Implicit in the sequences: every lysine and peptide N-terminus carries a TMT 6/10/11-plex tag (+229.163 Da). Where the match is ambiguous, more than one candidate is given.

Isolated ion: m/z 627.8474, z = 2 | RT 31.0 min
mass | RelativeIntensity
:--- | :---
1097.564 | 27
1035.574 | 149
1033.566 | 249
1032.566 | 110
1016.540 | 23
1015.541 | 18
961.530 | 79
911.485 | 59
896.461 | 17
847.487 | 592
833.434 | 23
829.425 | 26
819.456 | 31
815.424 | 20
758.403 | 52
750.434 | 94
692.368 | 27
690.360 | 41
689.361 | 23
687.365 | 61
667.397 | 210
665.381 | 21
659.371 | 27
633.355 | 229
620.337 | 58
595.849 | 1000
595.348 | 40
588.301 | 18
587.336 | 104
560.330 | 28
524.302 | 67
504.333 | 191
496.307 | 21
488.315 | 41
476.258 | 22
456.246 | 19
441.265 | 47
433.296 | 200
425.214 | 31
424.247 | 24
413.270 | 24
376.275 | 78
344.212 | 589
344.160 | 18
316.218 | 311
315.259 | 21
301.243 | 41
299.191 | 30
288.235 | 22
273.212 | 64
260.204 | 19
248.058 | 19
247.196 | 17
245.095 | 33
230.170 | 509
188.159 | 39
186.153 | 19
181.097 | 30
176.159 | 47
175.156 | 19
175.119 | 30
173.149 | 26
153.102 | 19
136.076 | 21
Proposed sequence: NPM[Oxidation]YAGK
ID confidence: very strong, 99%
Modified residues: oxidation on M3 | Monoisotopic mass: 1253.6844 Da | Precursor mass error: -3.3 ppm | Explained intensity: 68% | Cleavages seen: 6 of 6 | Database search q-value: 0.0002 | Protein match: Integrin beta-PS (mys, P11584) | Measured neutral mass: 1253.680 Da | Order taken from the database: none
Fragment annotation: 136.08 is imm Y | 230.17 is cleaved tag | 316.22 is a1 | 344.21 is b1 | 376.28 is y1 | 413.27 is a2 | 424.25 is y6-64^2+ | 433.30 is y2 | 441.27 is b2 | 456.25 is y6^2+ | 504.33 is y3 | 524.30 is b3-64 | 588.30 is b3 | 595.85 is p-64^2+ | 667.40 is y4 | 687.37 is b4-64 | 750.43 is y5-64 | 758.40 is b5-64 | 815.42 is b6-64 | 847.49 is y6-64 | 911.49 is y6

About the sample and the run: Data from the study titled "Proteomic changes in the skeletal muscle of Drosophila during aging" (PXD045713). The sample under study is from Drosophila melanogaster. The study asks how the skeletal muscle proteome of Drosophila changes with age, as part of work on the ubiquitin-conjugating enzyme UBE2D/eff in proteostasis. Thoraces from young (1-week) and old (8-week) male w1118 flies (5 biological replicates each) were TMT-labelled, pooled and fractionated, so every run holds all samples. Sample details: run type: fraction series; strain: w1118; material: thorax (skeletal muscle), male; mixed conditions: age 1 week and 8 weeks; fraction: 2. For digestion, trypsin was used. Setup: Orbitrap Fusion, HCD.